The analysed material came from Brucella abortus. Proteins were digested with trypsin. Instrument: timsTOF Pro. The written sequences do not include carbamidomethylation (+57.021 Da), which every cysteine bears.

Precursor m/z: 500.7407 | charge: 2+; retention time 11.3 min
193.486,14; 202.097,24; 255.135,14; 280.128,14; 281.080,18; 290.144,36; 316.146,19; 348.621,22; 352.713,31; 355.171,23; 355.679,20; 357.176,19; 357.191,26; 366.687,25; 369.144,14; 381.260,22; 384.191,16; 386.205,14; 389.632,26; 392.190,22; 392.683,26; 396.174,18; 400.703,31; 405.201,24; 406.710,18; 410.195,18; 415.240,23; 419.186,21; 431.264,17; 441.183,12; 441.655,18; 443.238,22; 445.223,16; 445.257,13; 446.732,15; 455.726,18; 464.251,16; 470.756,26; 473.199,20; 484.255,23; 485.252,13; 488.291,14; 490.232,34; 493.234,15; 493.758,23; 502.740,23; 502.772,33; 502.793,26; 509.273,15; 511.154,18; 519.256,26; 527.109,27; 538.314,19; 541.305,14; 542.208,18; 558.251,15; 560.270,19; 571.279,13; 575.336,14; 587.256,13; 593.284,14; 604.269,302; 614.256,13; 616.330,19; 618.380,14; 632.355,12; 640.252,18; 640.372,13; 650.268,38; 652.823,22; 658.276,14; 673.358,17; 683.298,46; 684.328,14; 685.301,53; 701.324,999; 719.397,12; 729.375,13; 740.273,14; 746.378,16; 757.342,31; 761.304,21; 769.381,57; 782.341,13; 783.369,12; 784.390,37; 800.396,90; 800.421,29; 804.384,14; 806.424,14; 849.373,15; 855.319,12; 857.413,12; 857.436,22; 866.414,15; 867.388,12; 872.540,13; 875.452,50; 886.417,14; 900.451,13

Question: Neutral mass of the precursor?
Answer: 999.467 Da, obtained as 2 × (m/z − 1.00728).

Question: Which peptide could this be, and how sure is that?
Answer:
1. AEVPNAEDR - confident, 99%

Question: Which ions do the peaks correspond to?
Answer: 290.144 -> y2, 392.190 -> y7-NH3++, 400.703 -> y7++, 419.186 -> y3, 473.199 -> y4-NH3, 490.232 -> y4, 493.234 -> b5-H2O, 604.269 -> y5, 683.298 -> y6-H2O, 701.324 -> y6, 783.369 -> y7-NH3, 800.396 -> y7

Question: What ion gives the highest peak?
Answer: The ion observed at m/z 701.324 is y6. It represents the last 6 residues (PNAEDR), charge 1+.